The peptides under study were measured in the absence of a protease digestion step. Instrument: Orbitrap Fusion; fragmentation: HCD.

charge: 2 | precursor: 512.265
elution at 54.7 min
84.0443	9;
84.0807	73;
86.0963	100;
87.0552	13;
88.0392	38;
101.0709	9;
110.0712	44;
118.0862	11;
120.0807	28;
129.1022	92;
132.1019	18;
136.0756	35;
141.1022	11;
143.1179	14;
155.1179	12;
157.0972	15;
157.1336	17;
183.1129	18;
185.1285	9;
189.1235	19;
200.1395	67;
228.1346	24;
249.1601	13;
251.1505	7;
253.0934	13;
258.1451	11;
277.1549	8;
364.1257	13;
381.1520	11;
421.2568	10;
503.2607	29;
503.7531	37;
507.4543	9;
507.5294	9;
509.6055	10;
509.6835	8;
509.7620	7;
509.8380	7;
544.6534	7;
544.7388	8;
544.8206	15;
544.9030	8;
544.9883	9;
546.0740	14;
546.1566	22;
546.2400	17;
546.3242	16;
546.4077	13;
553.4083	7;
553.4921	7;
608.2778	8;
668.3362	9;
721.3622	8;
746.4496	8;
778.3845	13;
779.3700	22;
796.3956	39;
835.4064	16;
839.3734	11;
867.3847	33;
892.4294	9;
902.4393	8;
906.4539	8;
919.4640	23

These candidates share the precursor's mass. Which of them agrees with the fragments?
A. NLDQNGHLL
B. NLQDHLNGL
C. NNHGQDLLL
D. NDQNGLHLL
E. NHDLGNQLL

B, peptide NLQDHLNGL. Compare the matched b and y ions: 5 for A, 10 for B, 2 for C, 2 for D and 2 for E.

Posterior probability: 99%
Annotation:
ion	m/z
immonium Q-NH3	84.04
immonium L/I	86.10
a1	87.06
immonium D	88.04
immonium Q	101.07
immonium H	110.07
y1	132.10
y2	189.12
a2	200.14
b2	228.13
y5(2+)	277.15
int(QDH)	381.15
p-H2O(2+)	503.26
p-NH3(2+)	503.75
b5	608.28
y6	668.34
b6	721.36
y7-H2O	778.38
y7-NH3	779.37
y7	796.40
b7	835.41
b8	892.43